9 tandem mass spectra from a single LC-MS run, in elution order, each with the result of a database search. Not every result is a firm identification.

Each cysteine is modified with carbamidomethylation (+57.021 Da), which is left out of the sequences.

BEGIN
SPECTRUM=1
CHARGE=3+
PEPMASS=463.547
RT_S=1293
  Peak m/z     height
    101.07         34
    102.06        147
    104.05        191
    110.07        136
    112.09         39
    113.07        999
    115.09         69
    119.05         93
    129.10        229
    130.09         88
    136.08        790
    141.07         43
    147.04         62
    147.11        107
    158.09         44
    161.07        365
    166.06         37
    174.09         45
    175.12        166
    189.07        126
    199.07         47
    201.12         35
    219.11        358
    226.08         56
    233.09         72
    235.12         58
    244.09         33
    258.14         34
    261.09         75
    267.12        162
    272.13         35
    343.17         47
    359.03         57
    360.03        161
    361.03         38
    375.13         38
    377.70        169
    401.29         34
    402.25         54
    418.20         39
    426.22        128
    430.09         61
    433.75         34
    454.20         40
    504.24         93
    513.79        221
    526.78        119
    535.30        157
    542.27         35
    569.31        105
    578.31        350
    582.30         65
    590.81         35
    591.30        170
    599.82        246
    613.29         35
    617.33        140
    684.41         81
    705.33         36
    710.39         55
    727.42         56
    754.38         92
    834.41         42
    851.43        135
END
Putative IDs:
1. YMENPHLNNEK (0.99)
Fragment matches: 102.06 (imm E), 104.05 (imm M), 110.07 (imm H), 129.10 (y1-H2O), 130.09 (y1-NH3), 136.08 (imm Y), 147.11 (y1), 258.14 (y2-H2O), 267.12 (a2), 375.13 (internal-MEN), 377.70 (y6^2+), 426.22 (y7^2+), 504.24 (y4), 613.29 (y10^2+), 617.33 (y5), 705.33 (internal-PHLNNE), 754.38 (y6), 834.41 (y7-NH3), 851.43 (y7)

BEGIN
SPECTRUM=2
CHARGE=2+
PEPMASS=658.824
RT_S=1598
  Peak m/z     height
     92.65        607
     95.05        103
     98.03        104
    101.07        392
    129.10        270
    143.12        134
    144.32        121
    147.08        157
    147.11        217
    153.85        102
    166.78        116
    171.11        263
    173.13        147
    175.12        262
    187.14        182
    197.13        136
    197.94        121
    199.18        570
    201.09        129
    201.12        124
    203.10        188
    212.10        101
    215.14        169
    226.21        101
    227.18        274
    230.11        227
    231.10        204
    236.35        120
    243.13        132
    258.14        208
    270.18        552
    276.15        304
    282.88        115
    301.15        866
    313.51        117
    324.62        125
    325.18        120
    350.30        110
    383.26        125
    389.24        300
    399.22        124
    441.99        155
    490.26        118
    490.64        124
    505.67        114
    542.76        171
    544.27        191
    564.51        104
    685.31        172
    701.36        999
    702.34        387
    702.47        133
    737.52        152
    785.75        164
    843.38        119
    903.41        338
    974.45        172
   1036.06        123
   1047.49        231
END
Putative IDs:
1. LTQASDPNLSDR (0.99)
Fragment matches: 101.07 (imm Q), 175.12 (y1), 187.14 (a2), 197.13 (b2-H2O), 215.14 (b2), 301.15 (internal-TQA), 325.18 (b3-H2O), 490.26 (y4), 542.76 (y10-H2O^2+), 701.36 (y6), 903.41 (y8), 974.45 (y9)

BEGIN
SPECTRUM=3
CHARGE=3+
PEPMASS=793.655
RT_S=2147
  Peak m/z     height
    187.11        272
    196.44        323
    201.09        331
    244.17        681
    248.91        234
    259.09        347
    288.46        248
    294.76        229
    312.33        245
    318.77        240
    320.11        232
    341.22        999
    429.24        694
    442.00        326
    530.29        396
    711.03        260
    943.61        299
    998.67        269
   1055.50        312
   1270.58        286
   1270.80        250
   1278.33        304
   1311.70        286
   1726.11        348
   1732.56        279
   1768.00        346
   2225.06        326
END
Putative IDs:
1. DVEEESSEEESSDGEEEAAPPK (0.60)
2. something else (0.40)
Fragment matches: 187.11 (a2), 244.17 (y2), 341.22 (y3)

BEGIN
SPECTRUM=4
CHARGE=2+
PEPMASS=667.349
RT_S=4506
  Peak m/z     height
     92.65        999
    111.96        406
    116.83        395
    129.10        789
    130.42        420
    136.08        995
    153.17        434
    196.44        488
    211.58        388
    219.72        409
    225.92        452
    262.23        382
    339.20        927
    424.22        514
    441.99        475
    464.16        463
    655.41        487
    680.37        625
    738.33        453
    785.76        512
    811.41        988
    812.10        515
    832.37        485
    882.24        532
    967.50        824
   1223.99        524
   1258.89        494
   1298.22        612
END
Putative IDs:
1. [-17.0265]-QGVVGVMPDHALK (0.90)
Fragment matches: 129.10 (y1-H2O), 424.22 (b5), 680.37 (y6), 811.41 (y7), 967.50 (y9)

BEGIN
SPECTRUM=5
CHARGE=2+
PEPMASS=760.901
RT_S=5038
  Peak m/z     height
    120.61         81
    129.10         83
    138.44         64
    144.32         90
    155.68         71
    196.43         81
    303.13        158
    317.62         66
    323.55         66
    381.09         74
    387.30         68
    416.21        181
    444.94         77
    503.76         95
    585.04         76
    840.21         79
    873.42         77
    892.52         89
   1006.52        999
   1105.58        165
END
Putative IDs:
1. SSQIVPEYTVELR (0.90)
Fragment matches: 303.13 (b3), 416.21 (b4), 503.76 (y8^2+), 1006.52 (y8), 1105.58 (y9)

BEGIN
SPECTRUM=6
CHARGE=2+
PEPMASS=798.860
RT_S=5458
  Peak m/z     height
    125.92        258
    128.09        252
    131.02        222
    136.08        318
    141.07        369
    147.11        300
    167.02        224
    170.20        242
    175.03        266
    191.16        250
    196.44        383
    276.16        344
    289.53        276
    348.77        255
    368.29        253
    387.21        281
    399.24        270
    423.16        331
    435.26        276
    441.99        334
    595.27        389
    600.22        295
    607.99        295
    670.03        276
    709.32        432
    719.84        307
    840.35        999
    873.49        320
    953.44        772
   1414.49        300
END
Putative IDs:
1. ANANCLLMNFGDEK (0.90)
Fragment matches: 147.11 (y1), 276.16 (y2), 387.21 (internal-CLL), 595.27 (y5), 709.32 (y6), 840.35 (y7), 953.44 (y8)

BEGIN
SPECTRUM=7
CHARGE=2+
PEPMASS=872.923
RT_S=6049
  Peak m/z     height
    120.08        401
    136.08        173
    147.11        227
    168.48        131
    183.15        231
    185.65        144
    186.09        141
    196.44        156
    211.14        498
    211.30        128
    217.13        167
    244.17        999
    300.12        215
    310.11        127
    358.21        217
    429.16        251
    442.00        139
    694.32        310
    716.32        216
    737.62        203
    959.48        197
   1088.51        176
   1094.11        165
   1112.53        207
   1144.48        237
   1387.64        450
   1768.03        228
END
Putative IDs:
1. LPFPSDEPSALMTDPK (0.90)
Fragment matches: 120.08 (imm F), 147.11 (y1), 183.15 (a2), 211.14 (b2), 244.17 (y2), 300.12 (internal-PSD), 358.21 (b3), 429.16 (internal-PSDE), 694.32 (y13^2+), 959.48 (y9), 1387.64 (y13)

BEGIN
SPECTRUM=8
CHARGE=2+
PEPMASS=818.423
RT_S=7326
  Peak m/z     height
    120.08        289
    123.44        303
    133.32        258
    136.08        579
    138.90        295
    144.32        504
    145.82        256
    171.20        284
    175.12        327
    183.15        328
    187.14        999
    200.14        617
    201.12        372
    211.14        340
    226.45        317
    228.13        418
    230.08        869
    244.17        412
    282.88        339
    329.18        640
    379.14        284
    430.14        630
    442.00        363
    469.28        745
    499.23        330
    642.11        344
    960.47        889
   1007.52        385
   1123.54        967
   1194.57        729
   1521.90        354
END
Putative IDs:
1. TLNLAYSSIFSTYR (0.90)
Fragment matches: 120.08 (imm F), 136.08 (imm Y), 175.12 (y1), 187.14 (a2), 329.18 (b3), 960.47 (y8), 1123.54 (y9), 1194.57 (y10)

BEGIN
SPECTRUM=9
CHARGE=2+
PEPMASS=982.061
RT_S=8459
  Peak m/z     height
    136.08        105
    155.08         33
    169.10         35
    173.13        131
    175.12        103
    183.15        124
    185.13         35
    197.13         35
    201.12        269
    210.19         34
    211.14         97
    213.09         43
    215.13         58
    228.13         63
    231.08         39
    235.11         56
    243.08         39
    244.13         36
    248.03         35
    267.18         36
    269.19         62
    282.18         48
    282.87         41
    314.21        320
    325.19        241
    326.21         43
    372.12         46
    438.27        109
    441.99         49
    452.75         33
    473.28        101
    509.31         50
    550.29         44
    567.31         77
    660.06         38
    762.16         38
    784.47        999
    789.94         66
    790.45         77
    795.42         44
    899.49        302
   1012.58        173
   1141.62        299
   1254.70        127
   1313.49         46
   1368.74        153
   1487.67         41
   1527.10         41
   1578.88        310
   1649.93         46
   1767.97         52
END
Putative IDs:
1. SLLAPLNLEIDPTIQAVR (0.99)
Fragment matches: 169.10 (internal-AP), 173.13 (a2), 175.12 (y1), 183.15 (internal-PL-CO), 185.13 (internal-LA), 201.12 (b2), 211.14 (internal-PL), 213.09 (internal-DP), 228.13 (internal-LN), 282.18 (internal-LAP), 314.21 (b3), 325.19 (internal-PLN), 438.27 (internal-PLNL), 473.28 (y4), 567.31 (internal-PLNLE), 784.47 (y7), 789.94 (y14^2+), 899.49 (y8), 1012.58 (y9), 1141.62 (y10), 1254.70 (y11), 1368.74 (y12), 1578.88 (y14), 1649.93 (y15)

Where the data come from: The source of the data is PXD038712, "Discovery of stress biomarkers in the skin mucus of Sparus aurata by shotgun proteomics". The biological material was derived from Sparus aurata. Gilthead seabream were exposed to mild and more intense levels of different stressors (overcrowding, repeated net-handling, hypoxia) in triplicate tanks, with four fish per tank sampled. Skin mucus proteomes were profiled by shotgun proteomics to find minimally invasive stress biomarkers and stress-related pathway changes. enzyme=trypsin. Data acquired on Q Exactive.